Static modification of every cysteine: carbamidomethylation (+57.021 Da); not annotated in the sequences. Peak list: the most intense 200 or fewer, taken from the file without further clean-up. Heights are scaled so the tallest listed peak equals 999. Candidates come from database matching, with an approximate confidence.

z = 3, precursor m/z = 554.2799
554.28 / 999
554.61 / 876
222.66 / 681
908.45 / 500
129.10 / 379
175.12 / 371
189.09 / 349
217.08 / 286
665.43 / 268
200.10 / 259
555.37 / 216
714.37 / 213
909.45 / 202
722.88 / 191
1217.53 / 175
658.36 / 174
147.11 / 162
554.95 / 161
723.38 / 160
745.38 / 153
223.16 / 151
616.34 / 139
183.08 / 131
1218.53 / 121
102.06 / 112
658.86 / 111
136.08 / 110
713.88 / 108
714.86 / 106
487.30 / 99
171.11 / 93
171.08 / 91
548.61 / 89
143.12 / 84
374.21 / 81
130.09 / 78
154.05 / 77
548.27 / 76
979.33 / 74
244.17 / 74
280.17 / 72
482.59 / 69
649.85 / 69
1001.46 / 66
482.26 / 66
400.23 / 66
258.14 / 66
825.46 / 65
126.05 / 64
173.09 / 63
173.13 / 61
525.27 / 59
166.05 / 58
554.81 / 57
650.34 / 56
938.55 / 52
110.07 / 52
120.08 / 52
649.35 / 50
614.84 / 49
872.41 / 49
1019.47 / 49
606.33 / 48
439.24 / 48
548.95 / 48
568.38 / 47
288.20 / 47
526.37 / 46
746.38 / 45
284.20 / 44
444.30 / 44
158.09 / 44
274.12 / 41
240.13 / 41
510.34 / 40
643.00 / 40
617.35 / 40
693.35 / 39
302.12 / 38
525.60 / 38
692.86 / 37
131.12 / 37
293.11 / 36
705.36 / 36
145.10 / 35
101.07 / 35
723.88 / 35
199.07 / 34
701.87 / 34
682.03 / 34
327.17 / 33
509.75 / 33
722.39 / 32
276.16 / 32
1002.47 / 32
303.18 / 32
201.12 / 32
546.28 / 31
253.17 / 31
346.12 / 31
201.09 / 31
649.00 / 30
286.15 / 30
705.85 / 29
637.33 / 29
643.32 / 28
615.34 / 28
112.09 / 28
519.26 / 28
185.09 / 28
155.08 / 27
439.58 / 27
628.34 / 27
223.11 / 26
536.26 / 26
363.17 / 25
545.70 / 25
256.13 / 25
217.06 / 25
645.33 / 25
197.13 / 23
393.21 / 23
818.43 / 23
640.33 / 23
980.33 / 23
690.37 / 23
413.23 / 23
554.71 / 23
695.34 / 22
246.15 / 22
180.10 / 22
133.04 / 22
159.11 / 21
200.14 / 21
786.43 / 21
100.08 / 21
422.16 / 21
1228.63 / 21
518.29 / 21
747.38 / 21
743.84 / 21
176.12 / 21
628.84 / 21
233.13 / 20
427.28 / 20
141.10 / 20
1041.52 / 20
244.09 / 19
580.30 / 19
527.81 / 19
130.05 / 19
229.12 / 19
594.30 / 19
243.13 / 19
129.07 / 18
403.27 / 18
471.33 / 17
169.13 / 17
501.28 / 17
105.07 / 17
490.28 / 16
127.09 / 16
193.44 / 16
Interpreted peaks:
  175.12 y1 +R
  444.30 y3 +IR
  222.66 y3^2+
  280.17 y4^2+ +D
  393.21 y6^2+ +PE
  527.81 y8^2+ +RL
  614.84 y10^2+ +SS
  658.36 y11^2+ +S
  722.88 y12^2+ +E
  482.26 y12^3+
  525.27 y13^3+ +E
  217.08 b2 +SE
  346.12 b3 +E
  1217.53 b11
  158.09 y1-17
  427.28 y3-17
  606.33 y10-17^2+
  649.35 y11-18^2+
  649.85 y11-17^2+
  713.88 y12-18^2+
  714.37 y12-17^2+
  199.07 b2-18
  189.09 a2
  548.27 prec-18^3+
  548.61 prec-17^3+
  554.28 prec^3+
  102.06 imm. E
  112.09 imm. R-17
  176.12 y1 isotope
  223.16 y3^2+ isotope
  482.59 y12^3+ isotope
  525.60 y13^3+ isotope
  548.95 prec-17^3+ isotope
  554.61 prec^3+ isotope
  554.95 prec^3+ 2nd isotope
  615.34 y10^2+ isotope
  650.34 y11-17^2+ isotope
  658.86 y11^2+ isotope
  723.38 y12^2+ isotope
  723.88 y12^2+ 2nd isotope
  1218.53 b11 isotope
Hits:
  SEESSSRLPEDIRR, 0.90
Elemental formula: C66H113N23O27; Error: +0.1 ppm; Share of listed intensity explained: 49%; Cleavages seen: 9 of 13; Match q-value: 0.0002; Source protein: Cytoskeleton-associated protein 4 (Ckap4, Q8BMK4); Position in protein: 339-352; Organism: Mus musculus; Neutral mass: 1659.818 Da; Order not fixed by the main ion series: R7-L8, P9-E10, I12-R13
Probable second peptide in the scan: AQYEEIAQR (2+), giving b2 200.10, y2 303.18, b3 363.17, y3 374.21, y4 487.30, y5 616.34, y6 745.38, y7 908.45

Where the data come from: The biological material was derived from Mus musculus. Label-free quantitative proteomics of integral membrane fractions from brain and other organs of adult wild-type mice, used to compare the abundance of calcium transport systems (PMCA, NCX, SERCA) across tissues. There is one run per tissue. The sample: genotype: wild type; material: lung; extract: integral membrane fraction (carbonate-extracted); time: adult. Digest: trypsin.